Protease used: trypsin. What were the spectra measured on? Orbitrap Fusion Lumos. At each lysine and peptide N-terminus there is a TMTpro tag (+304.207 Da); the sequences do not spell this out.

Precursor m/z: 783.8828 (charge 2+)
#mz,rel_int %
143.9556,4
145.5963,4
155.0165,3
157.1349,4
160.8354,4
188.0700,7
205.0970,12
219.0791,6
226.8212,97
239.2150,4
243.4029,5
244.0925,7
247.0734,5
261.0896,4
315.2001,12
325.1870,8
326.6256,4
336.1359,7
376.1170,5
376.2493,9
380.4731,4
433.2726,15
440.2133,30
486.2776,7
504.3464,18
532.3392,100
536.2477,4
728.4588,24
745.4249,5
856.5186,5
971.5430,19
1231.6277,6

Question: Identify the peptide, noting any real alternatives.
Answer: AGVPVQDMEMW
Confidence: 0.99
Competing matches: -

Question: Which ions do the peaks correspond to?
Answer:
y1 205.0970
y2 336.1359
b1 376.2493
b2 433.2726
b3 532.3392
b5 728.4588
b6 856.5186
b7 971.5430
b9 1231.6277
a3 504.3464
internal-DM-CO 219.0791
internal-QD 244.0925
internal-DM 247.0734
internal-ME 261.0896
internal-PVQ 325.1870
internal-DME 376.1170
internal-PVQD 440.2133

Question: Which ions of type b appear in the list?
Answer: b1, b2, b3, b5, b6, b7 and b9.

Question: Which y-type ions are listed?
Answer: y1 and y2.